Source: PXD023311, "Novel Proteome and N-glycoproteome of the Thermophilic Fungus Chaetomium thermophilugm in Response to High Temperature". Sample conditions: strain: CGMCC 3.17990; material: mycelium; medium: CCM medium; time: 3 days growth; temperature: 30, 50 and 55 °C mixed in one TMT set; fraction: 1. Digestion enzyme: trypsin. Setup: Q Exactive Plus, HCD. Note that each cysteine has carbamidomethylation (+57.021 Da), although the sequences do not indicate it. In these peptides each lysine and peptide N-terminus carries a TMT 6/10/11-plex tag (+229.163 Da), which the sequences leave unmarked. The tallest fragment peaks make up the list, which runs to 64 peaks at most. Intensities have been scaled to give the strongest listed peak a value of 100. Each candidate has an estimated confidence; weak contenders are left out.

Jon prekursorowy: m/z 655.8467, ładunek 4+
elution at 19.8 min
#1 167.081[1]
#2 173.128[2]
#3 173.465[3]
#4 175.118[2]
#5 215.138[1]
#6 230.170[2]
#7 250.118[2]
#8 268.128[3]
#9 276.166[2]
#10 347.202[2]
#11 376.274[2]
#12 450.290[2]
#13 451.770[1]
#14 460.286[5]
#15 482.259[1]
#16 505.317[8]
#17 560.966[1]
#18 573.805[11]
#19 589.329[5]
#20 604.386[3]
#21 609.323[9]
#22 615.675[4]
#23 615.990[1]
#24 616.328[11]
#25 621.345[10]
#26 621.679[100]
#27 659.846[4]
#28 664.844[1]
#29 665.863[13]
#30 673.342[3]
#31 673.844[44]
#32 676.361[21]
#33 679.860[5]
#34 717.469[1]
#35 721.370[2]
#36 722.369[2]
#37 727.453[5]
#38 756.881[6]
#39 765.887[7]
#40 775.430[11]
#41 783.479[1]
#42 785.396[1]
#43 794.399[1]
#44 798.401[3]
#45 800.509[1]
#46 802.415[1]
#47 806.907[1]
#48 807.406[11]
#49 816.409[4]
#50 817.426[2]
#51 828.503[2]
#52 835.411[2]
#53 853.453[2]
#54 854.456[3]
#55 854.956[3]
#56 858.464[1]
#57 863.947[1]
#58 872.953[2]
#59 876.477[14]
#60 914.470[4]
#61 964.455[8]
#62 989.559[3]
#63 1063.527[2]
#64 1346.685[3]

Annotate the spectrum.
mz,ion
175.12,y1
215.14,int TL
230.17,whole tag
276.17,y2
347.20,y3
451.77,b4^2
460.29,y4
573.81,b6^2
589.33,y5
609.32,b7^2
664.84,b8-H2O^2
673.84,b8^2
676.36,y6
722.37,b9^2
756.88,b10-H2O^2
765.89,b10^2
775.43,y7
807.41,b11-H2O^2
816.41,b11^2
858.46,y8-H2O
863.95,b12-H2O^2
872.95,b12^2
876.48,y8
914.47,b13-H2O^2
989.56,y9
1346.69,b8

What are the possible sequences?
- DKAEEDAEPSTLTVSEIATR (prob. 0.99)

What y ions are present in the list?
y1, y2, y3, y4, y5, y6, y7, y8 and y9.

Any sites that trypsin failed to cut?
Missed sites: 1, after K2.